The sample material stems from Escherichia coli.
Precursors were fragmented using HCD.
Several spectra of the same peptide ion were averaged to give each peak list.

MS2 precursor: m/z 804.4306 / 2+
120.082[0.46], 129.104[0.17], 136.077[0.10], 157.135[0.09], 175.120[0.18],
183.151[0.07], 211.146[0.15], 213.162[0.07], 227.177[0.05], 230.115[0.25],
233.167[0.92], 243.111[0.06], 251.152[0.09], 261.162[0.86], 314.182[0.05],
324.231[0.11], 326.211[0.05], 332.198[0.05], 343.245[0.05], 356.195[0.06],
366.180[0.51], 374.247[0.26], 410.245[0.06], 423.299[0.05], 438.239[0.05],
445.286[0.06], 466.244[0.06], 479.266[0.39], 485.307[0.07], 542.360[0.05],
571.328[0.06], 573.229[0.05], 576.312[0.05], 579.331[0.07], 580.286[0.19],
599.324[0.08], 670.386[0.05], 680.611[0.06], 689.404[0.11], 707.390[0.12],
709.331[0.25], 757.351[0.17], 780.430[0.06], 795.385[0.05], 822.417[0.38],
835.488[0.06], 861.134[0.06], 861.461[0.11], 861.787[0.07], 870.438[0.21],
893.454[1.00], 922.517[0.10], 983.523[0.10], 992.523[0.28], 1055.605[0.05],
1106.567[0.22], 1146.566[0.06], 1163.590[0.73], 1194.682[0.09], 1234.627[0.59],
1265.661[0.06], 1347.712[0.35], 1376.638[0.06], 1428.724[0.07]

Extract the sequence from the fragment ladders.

With a charge of 2+, the precursor at m/z 804.4306 amounts to 1606.847 Da as a neutral molecule.

y series | from C-terminus | start H2O + H+ (19.018):
y1 175.120: +156.102 = R
y 466.244: +291.124 = a gap consistent with Q + Y
y 580.286: +114.042 = N
y 709.331: +129.045 = E
y 822.417: +113.086 = L/I
y 893.454: +71.037 = A
y 992.523: +99.069 = V
y 1106.567: +114.044 = N
y 1163.590: +57.023 = G
y 1234.627: +71.037 = A
y 1347.712: +113.085 = L/I
Taking the last y ion from MH+ leaves 260.14 = a gap consistent with F + L/I

From a start of one proton (1.007), the b ions read from the N-terminal end:
b2 261.162: +260.155 = a gap consistent with F + L/I
b3 374.247: +113.085 = L/I
b4 445.286: +71.039 = A

Result: {260.155}LAGNVALEN{291.124}R, incomplete where a mass is shown. Each L may be isoleucine.

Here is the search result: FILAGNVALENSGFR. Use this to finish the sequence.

- FI: calculated 260.152, observed 260.155
- SGF: calculated 291.122, observed 291.124
Peptide mass: 1606.847 Da (calculated).

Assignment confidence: confident, 99%
Peak labels: {"120.082": "imm. F", "175.120": "y(1)", "227.177": "int(IL)", "233.167": "a(2)", "243.111": "int(AGN)", "261.162": "b(2)", "356.195": "int(LAGN)", "374.247": "b(3)", "445.286": "b(4)", "466.244": "y(4)", "580.286": "y(5)", "599.324": "b(6)-NH3", "709.331": "y(6)", "822.417": "y(7)", "893.454": "y(8)", "992.523": "y(9)", "1106.567": "y(10)", "1146.566": "y(11)-NH3", "1163.590": "y(11)", "1234.627": "y(12)", "1347.712": "y(13)"}